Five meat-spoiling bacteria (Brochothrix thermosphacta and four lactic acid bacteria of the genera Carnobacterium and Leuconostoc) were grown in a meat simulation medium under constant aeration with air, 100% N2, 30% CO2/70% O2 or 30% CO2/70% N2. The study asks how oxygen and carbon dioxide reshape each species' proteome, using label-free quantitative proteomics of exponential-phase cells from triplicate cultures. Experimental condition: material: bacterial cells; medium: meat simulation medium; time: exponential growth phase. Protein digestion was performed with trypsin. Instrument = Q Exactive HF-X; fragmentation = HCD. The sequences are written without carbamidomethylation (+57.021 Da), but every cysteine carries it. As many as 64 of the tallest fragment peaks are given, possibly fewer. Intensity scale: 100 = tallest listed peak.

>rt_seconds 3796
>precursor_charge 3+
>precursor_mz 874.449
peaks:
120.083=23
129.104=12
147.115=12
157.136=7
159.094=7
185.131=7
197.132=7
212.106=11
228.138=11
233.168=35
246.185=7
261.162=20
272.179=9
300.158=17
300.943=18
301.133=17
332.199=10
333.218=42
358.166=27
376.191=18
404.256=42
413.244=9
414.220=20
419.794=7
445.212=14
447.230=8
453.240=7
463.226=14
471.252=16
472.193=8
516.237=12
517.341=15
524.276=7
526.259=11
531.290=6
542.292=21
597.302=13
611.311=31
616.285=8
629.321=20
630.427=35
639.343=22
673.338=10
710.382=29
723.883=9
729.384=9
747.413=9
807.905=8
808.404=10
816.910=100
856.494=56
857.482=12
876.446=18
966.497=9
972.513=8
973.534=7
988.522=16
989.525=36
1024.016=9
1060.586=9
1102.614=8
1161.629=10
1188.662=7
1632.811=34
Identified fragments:
| m/z | ion |
|---|---|
| 147.12 | y1 +K |
| 332.20 | y3 +AN |
| 447.23 | y4 +D |
| 747.41 | y7 +ATK |
| 876.45 | y8 +E |
| 1060.59 | y10 +AI |
| 1161.63 | y11 +T |
| 1632.81 | y15 |
| 816.91 | y15++ |
| 966.50 | y17++ +WI |
| 261.16 | b2 +IF |
| 376.19 | b3 +D |
| 463.23 | b4 +S |
| 989.53 | b8 |
| 129.10 | y1-H2O |
| 972.51 | y9-NH3 |
| 807.91 | y15-H2O++ |
| 808.40 | y15-NH3++ |
| 445.21 | b4-H2O |
| 673.34 | b6-NH3 |
| 233.17 | a2 |
| 414.22 | int. LNW |
| 472.19 | int. PNME |
| 120.08 | imm F |
| 159.09 | imm W |
Proposed sequence: IFDSLNWIPNMETAIEATKDANK (probable, 90%)
Modifications: none
Share of listed intensity explained: 43%
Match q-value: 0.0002
Residues the ladder does not order: I1-F2, L5-N6, W7-I8, P9-E12, A14-I15, A17-K19, A21-N22